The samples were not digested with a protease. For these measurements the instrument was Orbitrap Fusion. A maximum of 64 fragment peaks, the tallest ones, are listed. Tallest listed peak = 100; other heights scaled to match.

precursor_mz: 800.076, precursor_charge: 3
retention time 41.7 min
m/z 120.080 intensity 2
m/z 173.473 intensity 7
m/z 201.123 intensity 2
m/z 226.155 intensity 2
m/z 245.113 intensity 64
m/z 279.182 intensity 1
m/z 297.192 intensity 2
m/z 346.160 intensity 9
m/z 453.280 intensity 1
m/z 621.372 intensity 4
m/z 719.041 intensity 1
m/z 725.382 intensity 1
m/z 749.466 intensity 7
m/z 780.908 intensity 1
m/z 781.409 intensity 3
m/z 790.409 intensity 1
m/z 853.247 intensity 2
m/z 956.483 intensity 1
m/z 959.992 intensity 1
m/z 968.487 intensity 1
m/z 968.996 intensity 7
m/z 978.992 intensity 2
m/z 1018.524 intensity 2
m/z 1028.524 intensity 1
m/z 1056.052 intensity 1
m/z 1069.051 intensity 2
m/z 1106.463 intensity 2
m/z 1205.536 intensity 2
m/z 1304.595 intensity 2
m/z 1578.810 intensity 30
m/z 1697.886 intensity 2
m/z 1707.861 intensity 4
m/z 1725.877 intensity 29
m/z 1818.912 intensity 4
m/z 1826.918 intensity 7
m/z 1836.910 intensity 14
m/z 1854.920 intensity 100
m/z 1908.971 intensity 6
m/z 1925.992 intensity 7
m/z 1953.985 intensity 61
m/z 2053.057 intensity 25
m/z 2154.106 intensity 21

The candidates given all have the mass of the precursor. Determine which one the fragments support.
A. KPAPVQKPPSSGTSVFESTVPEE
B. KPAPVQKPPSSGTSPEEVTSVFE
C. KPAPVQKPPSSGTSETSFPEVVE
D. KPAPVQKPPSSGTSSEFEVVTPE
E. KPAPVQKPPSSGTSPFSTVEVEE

The answer is D. Matched b and y ions per candidate: 5 for A, 4 for B, 6 for C, 13 for D and 4 for E.

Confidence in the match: 99%
Peak labels:
  120.080 imm F
  201.123 internal VT
  226.155 b2
  245.113 y2
  279.182 b3-H2O
  297.192 b3
  346.160 y3
  453.280 internal PVQK
  621.372 b6
  725.382 b15++
  749.466 b7
  780.908 b16-H2O++
  968.487 b19-H2O++
  1018.524 b20-NH3++
  1069.051 b21-NH3++
  1578.810 b16
  1697.886 a17
  1707.861 b17-H2O
  1725.877 b17
  1826.918 a18
  1836.910 b18-H2O
  1854.920 b18
  1925.992 a19
  1953.985 b19
  2053.057 b20
  2154.106 b21